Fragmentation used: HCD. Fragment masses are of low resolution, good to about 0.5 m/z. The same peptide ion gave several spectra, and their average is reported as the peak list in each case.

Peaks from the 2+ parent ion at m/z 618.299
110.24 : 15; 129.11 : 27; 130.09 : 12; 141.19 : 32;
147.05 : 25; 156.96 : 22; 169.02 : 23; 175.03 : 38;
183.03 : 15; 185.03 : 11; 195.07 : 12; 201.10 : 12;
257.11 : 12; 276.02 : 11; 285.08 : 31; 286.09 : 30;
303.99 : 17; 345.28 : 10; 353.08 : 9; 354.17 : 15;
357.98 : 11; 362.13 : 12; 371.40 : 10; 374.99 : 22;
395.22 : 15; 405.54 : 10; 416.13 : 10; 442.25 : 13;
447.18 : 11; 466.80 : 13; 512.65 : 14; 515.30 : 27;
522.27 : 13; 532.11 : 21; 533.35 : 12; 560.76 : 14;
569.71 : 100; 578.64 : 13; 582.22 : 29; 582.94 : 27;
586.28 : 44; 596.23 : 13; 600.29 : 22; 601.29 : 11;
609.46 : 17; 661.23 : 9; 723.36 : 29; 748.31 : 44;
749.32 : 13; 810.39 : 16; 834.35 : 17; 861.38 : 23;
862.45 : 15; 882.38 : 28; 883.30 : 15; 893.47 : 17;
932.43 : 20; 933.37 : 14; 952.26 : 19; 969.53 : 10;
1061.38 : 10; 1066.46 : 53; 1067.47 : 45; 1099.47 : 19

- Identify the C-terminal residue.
  The residue is lysine (K).

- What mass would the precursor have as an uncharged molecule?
  Evaluating 2 × (m/z − 1.00728) gives 1234.583 Da.

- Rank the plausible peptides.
  SSEALSEHFTK (firm)

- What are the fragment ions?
  y6+ 748.31
b2+ 175.03
y1-H2O+ 129.11
y1+ or a2+ 147.05
y7+ 861.38
b2-H2O+ 156.96
b4+ or y6++ 374.99
y4+ 532.11
y8+ 932.43
precursor-H2O++ 609.46
b3+ 303.99
y3+ 395.22
y7+ iso1 862.45
y8+ iso1 933.37
y8++ 466.80
y6+ iso1 749.32
a3+ 276.02
y9+ 1061.38
y5+ 661.23

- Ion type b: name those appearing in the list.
  b2 and b3.